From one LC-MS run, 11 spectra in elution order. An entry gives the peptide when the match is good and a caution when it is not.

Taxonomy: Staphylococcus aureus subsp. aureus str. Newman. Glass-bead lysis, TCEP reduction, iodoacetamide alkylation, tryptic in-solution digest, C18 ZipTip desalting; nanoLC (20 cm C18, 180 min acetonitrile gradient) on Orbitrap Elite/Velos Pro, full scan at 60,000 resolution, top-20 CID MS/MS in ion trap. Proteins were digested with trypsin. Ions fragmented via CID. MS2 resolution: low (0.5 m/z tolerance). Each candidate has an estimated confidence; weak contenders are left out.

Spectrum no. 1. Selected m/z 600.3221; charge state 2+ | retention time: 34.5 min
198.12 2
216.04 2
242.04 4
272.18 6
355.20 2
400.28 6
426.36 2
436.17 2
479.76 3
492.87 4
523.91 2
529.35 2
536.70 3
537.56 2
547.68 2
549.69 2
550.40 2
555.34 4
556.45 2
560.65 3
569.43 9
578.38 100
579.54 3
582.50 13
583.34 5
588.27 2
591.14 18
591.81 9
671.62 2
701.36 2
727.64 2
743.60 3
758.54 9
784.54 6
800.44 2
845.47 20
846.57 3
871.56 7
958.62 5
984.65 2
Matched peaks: 845.47 = y8+, 591.14 = prec-H2O++, 758.54 = y7+, 272.18 = y2+, 400.28 = y3+, 958.62 = y9+, 242.04 = b2+, 846.57 = y8+ isotope, 479.76 = y9++, 355.20 = b3+, 701.36 = y6+, 800.44 = b8+, 529.35 = y4+
Likeliest peptide: (+26.02)-TNLSGTAEKPR (0.75)
Precursor neutral mass: 1198.630 Da

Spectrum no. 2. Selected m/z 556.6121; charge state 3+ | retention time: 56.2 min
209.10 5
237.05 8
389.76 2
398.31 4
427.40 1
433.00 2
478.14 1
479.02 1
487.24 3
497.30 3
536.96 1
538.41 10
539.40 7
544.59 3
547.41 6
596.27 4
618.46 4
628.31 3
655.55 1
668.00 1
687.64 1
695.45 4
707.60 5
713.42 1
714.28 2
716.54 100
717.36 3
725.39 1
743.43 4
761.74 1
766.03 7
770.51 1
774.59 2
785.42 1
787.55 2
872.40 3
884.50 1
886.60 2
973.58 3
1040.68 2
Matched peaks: 716.54 = y12++, 237.05 = b2+, 766.03 = y13++, 209.10 = a2+, 618.46 = y10++, 398.31 = y3+, 596.27 = b5+, 695.45 = b6+, 743.43 = y6+, 497.30 = y4+, 487.24 = y8++, 973.58 = y8+, 628.31 = y5+, 872.40 = y7+
Likeliest peptide: HVPVYVTEDMVGH(+57.02)K (0.70)
Precursor neutral mass: 1666.814 Da

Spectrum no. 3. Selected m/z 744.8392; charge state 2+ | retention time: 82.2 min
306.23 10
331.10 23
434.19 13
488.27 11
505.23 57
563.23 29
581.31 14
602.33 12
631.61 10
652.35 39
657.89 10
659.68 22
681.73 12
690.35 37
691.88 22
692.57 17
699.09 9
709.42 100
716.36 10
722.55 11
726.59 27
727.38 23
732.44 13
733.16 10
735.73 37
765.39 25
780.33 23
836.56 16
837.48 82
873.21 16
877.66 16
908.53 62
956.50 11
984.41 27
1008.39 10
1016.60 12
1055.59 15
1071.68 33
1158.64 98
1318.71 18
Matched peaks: 709.42 = y6+, 1158.64 = y10+, 837.48 = y7+, 908.53 = y8+, 505.23 = y4+, 652.35 = y5+ or b5+, 735.73 = prec-H2O++, 1071.68 = y9+, 563.23 = b4-H2O+, 984.41 = b8+, 780.33 = b6+, 331.10 = b2+, 1318.71 = y11+, 1055.59 = b9+, 581.31 = b4+, 434.19 = y3+, 956.50 = a8+, 488.27 = y4-NH3+, 306.23 = y2+
Likeliest peptide: (+57.02)-IC(+57.02)SYAQGFAQMR (0.85)
Formula: C63H97N19O19S2
Monoisotopic mass: 1487.6650 Da
Error: -0.7 ppm
Share of listed intensity explained: 67%
Bond coverage: 9 of 11
From protein: 6-phosphogluconate dehydrogenase, decarboxylating (gnd, Q931R3)
Precursor neutral mass: 1487.664 Da

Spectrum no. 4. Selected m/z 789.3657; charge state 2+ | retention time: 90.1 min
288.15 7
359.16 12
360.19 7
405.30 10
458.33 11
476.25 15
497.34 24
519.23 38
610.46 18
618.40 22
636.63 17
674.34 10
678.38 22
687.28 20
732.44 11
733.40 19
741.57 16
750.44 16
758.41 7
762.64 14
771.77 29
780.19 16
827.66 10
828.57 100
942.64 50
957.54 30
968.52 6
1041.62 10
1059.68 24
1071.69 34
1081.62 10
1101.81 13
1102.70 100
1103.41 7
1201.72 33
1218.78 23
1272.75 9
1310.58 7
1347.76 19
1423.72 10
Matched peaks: 828.57 = y7+, 1071.69 = y9+, 1201.72 = y10-NH3+, 957.54 = y8+, 497.34 = y4+, 1218.78 = y10+, 1347.76 = y11+, 733.40 = b6-NH3+, 610.46 = y5+, 741.57 = y6+, 750.44 = b6+, 732.44 = b6-H2O+, 674.34 = y11++, 1081.62 = b9+, 1423.72 = b12+, 1310.58 = b11+, 968.52 = b8+
Likeliest peptide: TEEFNESMINDIK(+8.01) (0.99)
Formula: C60[13C]6H104N14[15N]2O26S
Monoisotopic mass: 1576.7170 Da
Error: -0.1 ppm
Share of listed intensity explained: 45%
Bond coverage: 10 of 12
From protein: Small ribosomal subunit protein bS1 (rpsA, Q99U14)
Precursor neutral mass: 1576.717 Da

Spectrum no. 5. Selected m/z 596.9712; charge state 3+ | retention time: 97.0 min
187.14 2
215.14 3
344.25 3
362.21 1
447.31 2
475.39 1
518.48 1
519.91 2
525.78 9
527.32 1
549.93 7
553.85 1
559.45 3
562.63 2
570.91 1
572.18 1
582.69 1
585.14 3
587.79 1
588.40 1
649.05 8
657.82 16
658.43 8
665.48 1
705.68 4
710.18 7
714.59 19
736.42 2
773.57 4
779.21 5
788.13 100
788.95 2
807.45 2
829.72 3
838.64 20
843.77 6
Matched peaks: 788.13 = y14++, 838.64 = y15++, 714.59 = y13++, 657.82 = y12++, 525.78 = y14+++, 649.05 = y12-H2O++, 549.93 = y10++, 344.25 = b3-H2O+, 215.14 = b2+, 559.45 = y15+++
Likeliest peptide: ITFLDTPGHAAFTTMR(+10.01) (0.99)
Formula: C74[13C]6H123N17[15N]4O23S
Monoisotopic mass: 1787.8904 Da
Error: +0.8 ppm
Share of listed intensity explained: 74%
Bond coverage: 5 of 15
From protein: Translation initiation factor IF-2 (infB, A6QGG8)
Precursor neutral mass: 1787.892 Da

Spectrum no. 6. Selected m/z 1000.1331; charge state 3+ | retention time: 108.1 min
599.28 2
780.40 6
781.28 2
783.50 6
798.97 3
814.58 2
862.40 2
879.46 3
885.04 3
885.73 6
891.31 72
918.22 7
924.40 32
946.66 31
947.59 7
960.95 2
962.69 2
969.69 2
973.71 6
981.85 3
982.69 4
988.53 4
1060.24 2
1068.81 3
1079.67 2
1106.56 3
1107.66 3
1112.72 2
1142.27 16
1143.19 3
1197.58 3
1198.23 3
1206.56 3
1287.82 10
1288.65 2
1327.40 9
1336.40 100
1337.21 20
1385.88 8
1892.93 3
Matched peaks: 1336.40 = y22++, 891.31 = y22+++, 924.40 = b16++ or y23+++, 946.66 = y16++, 1142.27 = y19++, 1287.82 = y21++, 1327.40 = y22-H2O++, 1385.88 = y23++, 783.50 = y12++, 1106.56 = b9+, 1068.81 = y18++, 862.40 = b7+, 1079.67 = y8+
Likeliest peptide: INVPYQFEDGPGDHDYAYWDQAIKR at M+1 (0.90)
Formula: C137H189N35O42
Monoisotopic mass: 2996.3729 Da
Share of listed intensity explained: 73%
Bond coverage: 8 of 24
From protein: S-formylglutathione hydrolase (estA, A0A0H3KFB7)
Precursor neutral mass: 2997.377 Da (M+1 peak)

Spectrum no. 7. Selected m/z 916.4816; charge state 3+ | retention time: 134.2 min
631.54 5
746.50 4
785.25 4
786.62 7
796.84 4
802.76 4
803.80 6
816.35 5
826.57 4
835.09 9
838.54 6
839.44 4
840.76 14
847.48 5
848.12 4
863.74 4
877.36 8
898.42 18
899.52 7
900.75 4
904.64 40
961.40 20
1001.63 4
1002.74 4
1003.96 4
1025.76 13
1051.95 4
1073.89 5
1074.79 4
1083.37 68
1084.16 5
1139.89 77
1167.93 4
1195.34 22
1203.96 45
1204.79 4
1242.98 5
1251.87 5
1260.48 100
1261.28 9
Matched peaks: 1260.48 = y21++, 1139.89 = y19++, 1083.37 = y18++, 1203.96 = y20++, 904.64 = y15++, 961.40 = y16++, 840.76 = y21+++, 1025.76 = y17++, 847.48 = y14++, 826.57 = b7+
Likeliest peptide: VQLQLDELNSQLQELEAYRIESK at M+1 (0.85)
Formula: C119H196N32O42
Monoisotopic mass: 2745.4185 Da
Share of listed intensity explained: 68%
Bond coverage: 8 of 22
From protein: Uncharacterized protein (NWMN_0039, A0A0H3K673)
Precursor neutral mass: 2746.423 Da (M+1 peak)

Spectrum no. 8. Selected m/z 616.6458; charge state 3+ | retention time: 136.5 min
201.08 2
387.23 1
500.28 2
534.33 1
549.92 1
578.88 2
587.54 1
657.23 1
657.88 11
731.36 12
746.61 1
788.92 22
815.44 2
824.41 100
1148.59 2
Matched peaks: 824.41 = y14++, 788.92 = y13++, 731.36 = y12++, 657.88 = y11++, 500.28 = y4+, 387.23 = b4+, 534.33 = b5+
Likeliest peptide: SLADFASLC(+57.02)FHVPFTK(+8.01) (0.90)
Formula: C80[13C]6H126N18[15N]2O23S
Monoisotopic mass: 1846.9167 Da
Error: -0.6 ppm
Share of listed intensity explained: 92%
Bond coverage: 5 of 15
From protein: 3-hydroxy-3-methylglutaryl coenzyme A synthase (mvaS, A0A0H3KAI2)
Precursor neutral mass: 1846.916 Da

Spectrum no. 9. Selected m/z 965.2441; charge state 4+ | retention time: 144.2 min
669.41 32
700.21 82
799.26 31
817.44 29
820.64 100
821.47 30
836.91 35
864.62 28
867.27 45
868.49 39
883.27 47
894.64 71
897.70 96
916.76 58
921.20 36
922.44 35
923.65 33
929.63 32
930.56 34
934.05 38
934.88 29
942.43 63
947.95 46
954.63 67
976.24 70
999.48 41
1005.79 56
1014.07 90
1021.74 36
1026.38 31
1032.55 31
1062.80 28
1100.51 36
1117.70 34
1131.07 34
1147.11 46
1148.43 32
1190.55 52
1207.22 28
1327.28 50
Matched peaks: 1327.28 = b24++, 864.62 = b15++, 1062.80 = b19++ or b29-H2O+++
Likeliest peptide: EYRVHETDTGSPEVQIAVLTAEINAVNEHLRTHK at M+1 (0.30); EYRVHETDTGSPEVQIAVLTAEINAVN(+0.98)EHLRTHK (0.05)
The extra dalton could be deamidation or an isotope peak.
Precursor neutral mass: 3856.947 Da (M+1 peak)

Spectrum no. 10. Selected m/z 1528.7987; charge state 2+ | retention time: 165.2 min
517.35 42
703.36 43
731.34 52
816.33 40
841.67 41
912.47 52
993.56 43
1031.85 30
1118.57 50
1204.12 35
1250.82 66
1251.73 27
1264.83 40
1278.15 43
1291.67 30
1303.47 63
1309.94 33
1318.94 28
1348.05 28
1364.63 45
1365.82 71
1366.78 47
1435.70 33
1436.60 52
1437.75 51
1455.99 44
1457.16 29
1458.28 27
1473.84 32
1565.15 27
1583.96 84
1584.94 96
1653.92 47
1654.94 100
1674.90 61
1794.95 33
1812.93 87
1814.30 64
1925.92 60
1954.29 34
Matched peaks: 1654.94 = y16+, 1584.94 = y15+ isotope, 1812.93 = y18+, 1583.96 = y15+, 1365.82 = y13+, 1250.82 = y12+, 1925.92 = y19+, 731.34 = y7+, 1436.60 = y14+, 1437.75 = y14+ isotope, 1366.78 = y13+ isotope, 517.35 = y5+, 1473.84 = b16+, 1251.73 = y12+ isotope
Likeliest peptide: LVVVGGGYIGSELGTAFAN(+0.98)FGSEVTILEGAK (0.70)
Precursor neutral mass: 3055.583 Da

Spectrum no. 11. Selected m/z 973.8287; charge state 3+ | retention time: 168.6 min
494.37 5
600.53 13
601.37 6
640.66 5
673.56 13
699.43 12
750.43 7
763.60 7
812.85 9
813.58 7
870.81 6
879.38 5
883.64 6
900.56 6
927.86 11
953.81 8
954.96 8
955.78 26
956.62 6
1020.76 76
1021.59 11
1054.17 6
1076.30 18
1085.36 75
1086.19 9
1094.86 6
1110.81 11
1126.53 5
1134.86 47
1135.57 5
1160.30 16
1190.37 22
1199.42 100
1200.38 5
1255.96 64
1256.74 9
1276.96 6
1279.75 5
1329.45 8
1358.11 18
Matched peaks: 1160.30 = b21++, 600.53 = y6+, 699.43 = y7+, 812.85 = y8+, 953.81 = y18++, 900.56 = b8+, 601.37 = y6+ isotope, 1054.17 = b19++
Likeliest peptide: AEEEKLEAIIDGEFQFDAAIVPGVAEK at M+1 (0.90)
Formula: C131H204N30O45
Monoisotopic mass: 2917.4597 Da
Share of listed intensity explained: 11%
Bond coverage: 5 of 26
From protein: Phosphate acetyltransferase (pta, P65862)
Precursor neutral mass: 2918.464 Da (M+1 peak)